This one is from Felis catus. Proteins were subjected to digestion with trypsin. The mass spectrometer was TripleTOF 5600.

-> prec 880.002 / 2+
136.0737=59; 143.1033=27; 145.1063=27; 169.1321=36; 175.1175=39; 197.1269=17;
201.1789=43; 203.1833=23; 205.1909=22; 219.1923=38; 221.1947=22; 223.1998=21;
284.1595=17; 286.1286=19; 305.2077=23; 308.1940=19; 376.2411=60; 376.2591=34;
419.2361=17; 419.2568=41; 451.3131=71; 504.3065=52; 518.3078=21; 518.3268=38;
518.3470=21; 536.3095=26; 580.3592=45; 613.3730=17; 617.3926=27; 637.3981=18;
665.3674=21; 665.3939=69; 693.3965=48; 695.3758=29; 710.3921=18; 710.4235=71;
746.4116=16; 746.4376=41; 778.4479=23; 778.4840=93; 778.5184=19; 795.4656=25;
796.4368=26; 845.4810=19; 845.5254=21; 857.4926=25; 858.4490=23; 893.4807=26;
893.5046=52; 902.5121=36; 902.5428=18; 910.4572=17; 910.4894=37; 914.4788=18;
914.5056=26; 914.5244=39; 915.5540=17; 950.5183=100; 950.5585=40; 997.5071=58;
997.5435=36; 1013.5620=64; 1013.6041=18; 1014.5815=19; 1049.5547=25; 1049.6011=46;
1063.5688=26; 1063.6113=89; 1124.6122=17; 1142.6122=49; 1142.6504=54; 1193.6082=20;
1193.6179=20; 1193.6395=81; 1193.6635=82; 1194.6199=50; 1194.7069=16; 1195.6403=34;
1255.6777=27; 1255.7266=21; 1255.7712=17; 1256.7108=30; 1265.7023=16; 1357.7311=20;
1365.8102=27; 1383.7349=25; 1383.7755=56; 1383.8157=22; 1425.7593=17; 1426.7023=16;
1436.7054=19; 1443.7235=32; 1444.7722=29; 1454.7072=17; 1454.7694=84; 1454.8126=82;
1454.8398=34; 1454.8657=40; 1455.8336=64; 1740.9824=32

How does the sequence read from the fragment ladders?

The precursor m/z of 880.002 at charge 2+ translates to a neutral mass of 1757.989 Da.

y series from the C-terminal end, starting value H2O + H+ (19.018):
y1 175.1175: +156.0997 = R
y(n) 613.3730: +438.2555 = a gap (residues unknown)
y(n) 710.4235: +97.0505 = P
y(n) 857.4926: +147.0691 = F
y(n) 914.5056: +57.0130 = G
y(n) 1013.5620: +99.0564 = V
y(n) 1142.6122: +129.0502 = E
The last y ion falls 616.38 short of MH+, which corresponds to a gap (residues unknown)

b series, reading in from the N-terminus, initial value a proton (1.007):
b2 504.3065: +503.2992 = tentatively A + Q, after taking off the terminal +304.21, order unknown
b3 617.3926: +113.0861 = L/I
b4 746.4376: +129.0450 = E
b6 902.5121: +156.0745 = tentatively G + V, order unknown
b(n) 1455.8336: +553.3215 = a gap (residues unknown)
Delta (MH+ - H2O - last b): 285.15 = tentatively E + R, or V + W, order unknown

Joining the ladders at b 1455.8336 and y 613.3730: 309.20 = a gap (residues unknown)
Joining the ladders at b 1455.8336 and y 175.1175: 129.05 = E

These steps get as far as <503.2992>LEVGFP<309.20>ER, leaving the gaps open. L is written for L/I.

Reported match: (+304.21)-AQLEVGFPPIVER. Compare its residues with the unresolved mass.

503.2992 = (+304.21)-AQ (calculated 503.301)
309.20 = PIV (calculated 309.205)
Whole peptide: calculated 1757.998 Da, measured 1757.989.

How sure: firm
Identified fragments: 175.1175 [y1], 613.3730 [y5], 710.4235 [y6], 857.4926 [y7], 914.5056 [y8], 1013.5620 [y9], 1142.6122 [y10], 1255.7266 [y11], 1383.7755 [y12], 504.3065 [b2], 617.3926 [b3], 746.4376 [b4], 902.5121 [b6], 1049.6011 [b7], 1455.8336 [b11], 693.3965 [y6-NH3], 1124.6122 [y10-H2O], 536.3095 [internal PPIVE]